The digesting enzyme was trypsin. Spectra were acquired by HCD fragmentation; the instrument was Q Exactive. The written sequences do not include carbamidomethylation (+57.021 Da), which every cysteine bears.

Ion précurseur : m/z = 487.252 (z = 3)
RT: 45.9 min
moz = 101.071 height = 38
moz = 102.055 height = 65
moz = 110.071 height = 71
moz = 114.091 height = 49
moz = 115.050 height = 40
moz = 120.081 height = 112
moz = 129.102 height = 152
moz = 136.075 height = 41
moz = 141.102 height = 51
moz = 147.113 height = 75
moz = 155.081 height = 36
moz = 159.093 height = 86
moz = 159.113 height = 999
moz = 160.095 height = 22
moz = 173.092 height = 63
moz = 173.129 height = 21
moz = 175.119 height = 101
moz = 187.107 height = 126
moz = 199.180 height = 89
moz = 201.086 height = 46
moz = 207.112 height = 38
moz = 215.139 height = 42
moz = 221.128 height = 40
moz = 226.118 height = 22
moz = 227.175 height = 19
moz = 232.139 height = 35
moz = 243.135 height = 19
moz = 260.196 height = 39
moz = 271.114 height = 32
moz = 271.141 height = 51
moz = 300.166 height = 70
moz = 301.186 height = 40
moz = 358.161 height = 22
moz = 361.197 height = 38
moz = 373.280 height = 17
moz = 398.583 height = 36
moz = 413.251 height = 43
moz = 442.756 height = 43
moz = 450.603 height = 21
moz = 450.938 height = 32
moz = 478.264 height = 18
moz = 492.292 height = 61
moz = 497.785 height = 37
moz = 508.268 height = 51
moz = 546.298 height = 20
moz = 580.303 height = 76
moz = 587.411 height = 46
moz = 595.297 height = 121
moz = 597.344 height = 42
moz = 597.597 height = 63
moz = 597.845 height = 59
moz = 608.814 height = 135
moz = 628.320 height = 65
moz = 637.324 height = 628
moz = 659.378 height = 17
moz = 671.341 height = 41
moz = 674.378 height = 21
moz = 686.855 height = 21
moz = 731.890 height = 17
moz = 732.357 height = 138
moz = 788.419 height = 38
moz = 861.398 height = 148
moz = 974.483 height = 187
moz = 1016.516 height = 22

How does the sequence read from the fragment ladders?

The precursor ion at m/z 487.252 carries charge 3+, so its neutral mass is 1458.734 Da.

y series | from C-terminus | start H2O + H+ (19.018):
y1 175.119: +156.101 = R
y2 361.197: +186.078 = W
y3 508.268: +147.071 = F
y4 595.297: +87.029 = S
y5 732.357: +137.060 = H
y6 861.398: +129.041 = E
y7 974.483: +113.085 = L/I
End of the y ladder to MH+: 485.26 = a gap, not read here

Reading, N- to C-terminus: [gap 485.26]LEHSFWR (unresolved stretches are given as masses). L is written for L/I.

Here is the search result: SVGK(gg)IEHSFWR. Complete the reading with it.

485.26: SVGK(gg), 485.260 by calculation
Total: 1458.737 Da calculated, 1458.734 Da from the precursor.

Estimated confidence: 99%
Ion assignments:
ion	m/z
a2	159.113
y9^2	637.324
y7	974.483
y6	861.398
y5	732.357
y8^2	608.814
b2	187.107
y4	595.297
F immonium	120.081
y1	175.119
W immonium	159.093
H immonium	110.071
internal GK(gg)	300.166
y9-H2O^2	628.320
E immonium	102.055
y3	508.268
internal GK(gg)I	413.251
internal IE-CO	215.139
y2	361.197
W immonium 13C	160.095
b3-H2O	226.118
y10^2	686.855
internal IE	243.135